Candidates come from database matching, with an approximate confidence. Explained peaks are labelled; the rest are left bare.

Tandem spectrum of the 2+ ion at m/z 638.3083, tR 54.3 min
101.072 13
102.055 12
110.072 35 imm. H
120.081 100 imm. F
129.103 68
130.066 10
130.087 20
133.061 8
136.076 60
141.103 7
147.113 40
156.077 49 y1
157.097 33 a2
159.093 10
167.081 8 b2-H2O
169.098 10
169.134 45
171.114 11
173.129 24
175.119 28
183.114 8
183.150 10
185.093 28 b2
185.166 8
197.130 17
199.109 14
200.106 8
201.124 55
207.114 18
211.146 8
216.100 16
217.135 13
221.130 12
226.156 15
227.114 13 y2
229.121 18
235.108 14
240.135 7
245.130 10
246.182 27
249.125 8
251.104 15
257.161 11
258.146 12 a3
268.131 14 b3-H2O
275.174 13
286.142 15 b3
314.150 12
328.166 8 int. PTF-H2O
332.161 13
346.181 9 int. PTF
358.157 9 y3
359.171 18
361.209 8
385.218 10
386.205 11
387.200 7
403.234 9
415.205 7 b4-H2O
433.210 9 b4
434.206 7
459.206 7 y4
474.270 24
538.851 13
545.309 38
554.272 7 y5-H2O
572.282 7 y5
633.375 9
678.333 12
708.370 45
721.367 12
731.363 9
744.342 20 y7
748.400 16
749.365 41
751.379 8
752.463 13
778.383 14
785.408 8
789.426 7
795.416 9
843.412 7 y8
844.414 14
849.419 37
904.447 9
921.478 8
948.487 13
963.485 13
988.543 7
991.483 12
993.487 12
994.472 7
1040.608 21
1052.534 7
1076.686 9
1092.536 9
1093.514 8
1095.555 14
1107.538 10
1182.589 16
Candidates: {"SPTFVGDLTMAH": "98%"}
Modified residues: none; Molecular formula: C56H86N14O18S; Monoisotopic mass: 1274.5965 Da; Precursor mass error: +4.3 ppm; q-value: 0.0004; Protein match: Non-selective voltage-gated ion channel 1 (POR1, P04840); Organism: Saccharomyces cerevisiae; Specificity: one end was not made by the enzyme

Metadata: Derived from Saccharomyces cerevisiae. Experimental condition: material: mitochondria; genotype: wild type; method: Orbitrap Exploris 480, DDA positive mode. Digested with trypsin. Acquired with HCD fragmentation.